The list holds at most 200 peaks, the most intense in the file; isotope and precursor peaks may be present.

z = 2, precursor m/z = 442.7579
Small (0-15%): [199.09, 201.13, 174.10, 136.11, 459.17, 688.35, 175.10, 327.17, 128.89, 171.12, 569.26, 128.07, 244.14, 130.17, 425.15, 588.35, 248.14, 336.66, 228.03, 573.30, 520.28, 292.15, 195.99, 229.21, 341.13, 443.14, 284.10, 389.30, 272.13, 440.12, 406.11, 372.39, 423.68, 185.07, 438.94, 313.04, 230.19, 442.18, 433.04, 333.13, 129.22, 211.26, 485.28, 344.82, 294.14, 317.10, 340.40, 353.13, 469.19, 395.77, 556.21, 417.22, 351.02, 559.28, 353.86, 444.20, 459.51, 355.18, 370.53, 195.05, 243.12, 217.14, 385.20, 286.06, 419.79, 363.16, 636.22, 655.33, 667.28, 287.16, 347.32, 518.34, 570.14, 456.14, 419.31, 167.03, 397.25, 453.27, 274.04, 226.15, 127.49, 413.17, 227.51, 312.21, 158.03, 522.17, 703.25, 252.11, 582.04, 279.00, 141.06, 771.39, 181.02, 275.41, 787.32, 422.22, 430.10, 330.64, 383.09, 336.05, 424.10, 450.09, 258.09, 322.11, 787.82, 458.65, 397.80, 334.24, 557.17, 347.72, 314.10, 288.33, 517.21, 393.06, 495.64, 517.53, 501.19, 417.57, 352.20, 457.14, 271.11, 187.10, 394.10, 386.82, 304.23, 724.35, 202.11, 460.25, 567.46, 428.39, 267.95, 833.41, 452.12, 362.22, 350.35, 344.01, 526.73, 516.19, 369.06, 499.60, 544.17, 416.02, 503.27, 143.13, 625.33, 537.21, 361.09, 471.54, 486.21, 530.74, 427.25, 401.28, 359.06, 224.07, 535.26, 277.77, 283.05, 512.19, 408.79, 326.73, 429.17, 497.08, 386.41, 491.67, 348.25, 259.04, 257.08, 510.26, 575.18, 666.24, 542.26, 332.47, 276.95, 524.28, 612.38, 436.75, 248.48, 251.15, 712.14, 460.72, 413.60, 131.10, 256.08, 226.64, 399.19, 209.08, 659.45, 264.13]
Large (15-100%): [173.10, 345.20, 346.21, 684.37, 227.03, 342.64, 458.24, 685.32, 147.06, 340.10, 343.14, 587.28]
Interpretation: SIPELPTK
Est. probability: 0.99
Runners-up: none found
Modifications: none; Elemental formula: C40H69N9O13; Calculated monoisotopic mass: 883.5015 Da; Error: -0.3 ppm; Matched intensity: 34%; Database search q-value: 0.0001; Protein: Valine--tRNA ligase (valS, Q10YZ0); Species: Trichodesmium erythraeum; Order not fixed by the main ion series: S1-I2
Peak identities: 147.06 [y1]; 173.10 [a2]; 201.13 [b2]; 248.14 [y2]; 327.17 [y3-H2O]; 342.64 [y6 2+]; 345.20 [y3]; 458.24 [y4]; 569.26 [y5-H2O]; 570.14 [y5-H2O isotope]; 587.28 [y5]; 588.35 [y5 isotope]; 684.37 [y6]

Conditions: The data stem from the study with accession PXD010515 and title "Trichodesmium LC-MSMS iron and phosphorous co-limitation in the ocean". The sample is from Trichodesmium erythraeum IMS101. Experimental condition: strain: IMS101. Digested with trypsin. Acquisition instrument: Orbitrap Fusion. Fragments were measured at unit resolution, so match them within 0.5 m/z.